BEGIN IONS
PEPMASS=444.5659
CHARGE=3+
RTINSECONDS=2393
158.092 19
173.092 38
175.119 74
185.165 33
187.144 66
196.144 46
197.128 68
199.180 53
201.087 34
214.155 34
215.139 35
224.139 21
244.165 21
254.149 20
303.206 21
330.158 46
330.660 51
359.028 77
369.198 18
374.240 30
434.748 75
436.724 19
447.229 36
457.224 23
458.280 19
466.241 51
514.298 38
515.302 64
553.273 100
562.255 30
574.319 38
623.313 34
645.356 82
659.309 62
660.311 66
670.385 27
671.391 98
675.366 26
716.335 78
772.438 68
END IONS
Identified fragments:
| m/z | ion |
|---|---|
| 175.119 | y_1 +R |
| 457.224 | b_8²⁺ |
| 158.092 | y_1-NH3 |
| 436.724 | y_8-H2O²⁺ |
Candidates:
#1 RREEAEAAMIR, 60%

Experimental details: The study's record names Alteromonas macleodii and Ruegeria pomeroyi DSS-3. Recorded for this sample: strain: DSS-3; material: cells; medium: acetate. Proteins were digested with trypsin. The instrument used was Orbitrap Fusion.